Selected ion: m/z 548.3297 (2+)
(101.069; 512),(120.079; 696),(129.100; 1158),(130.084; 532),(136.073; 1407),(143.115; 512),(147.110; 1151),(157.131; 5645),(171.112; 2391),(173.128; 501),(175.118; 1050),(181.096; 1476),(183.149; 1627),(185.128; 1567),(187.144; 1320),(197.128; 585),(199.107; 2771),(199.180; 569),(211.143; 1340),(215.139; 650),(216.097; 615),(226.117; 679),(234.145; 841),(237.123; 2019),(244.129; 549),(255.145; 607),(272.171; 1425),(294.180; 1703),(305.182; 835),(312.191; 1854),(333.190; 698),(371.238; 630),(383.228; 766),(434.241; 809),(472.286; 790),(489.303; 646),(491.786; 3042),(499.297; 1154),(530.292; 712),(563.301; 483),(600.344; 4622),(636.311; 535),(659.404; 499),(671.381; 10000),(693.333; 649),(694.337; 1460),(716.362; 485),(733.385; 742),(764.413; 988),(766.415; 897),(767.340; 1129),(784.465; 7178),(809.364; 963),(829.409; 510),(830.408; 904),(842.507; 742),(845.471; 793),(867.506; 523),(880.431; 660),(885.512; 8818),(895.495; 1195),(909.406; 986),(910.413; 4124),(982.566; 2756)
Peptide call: IPTIATQVPR, 0.99
Mods: none
Formula: C49H86N14O14
Calculated mass: 1094.6448 Da
Precursor mass error: +0.0 ppm
Backbone bonds with an ion: 9 of 9
Order not shown by the fragments: none
Identified fragments: y1+ at 175.12; y2+ at 272.17; y3+ at 371.24; y4+ at 499.30; y5+ at 600.34; y6+ at 671.38; y7+ at 784.47; y8+ at 885.51; y9+ at 982.57; y9++ at 491.79; b2+ at 211.14; b3+ at 312.19; y2-NH3+ at 255.15; y8-H2O+ at 867.51; b3-H2O+ at 294.18; a2+ at 183.15; int. PT-CO at 171.11; int. PT-H2O at 181.10; int. IA at 185.13; int. TI-CO at 187.14; int. VP at 197.13; int. PT at 199.11; int. TI at 215.14; int. PTIA at 383.23; immonium Q at 101.07

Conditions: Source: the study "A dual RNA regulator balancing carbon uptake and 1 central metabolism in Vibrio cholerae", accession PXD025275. The sample comes from Vibrio cholerae O1 biovar El Tor str. N16961. Sample details: material: cell lysate immunoprecipitate; genotype: wild type with SPA-tagged vcdP over-expression plasmid; treatment: anti-FLAG pull-down; medium: LB; time: mid-log phase. Digested with trypsin. Instrument and fragmentation method: Q Exactive Plus, HCD.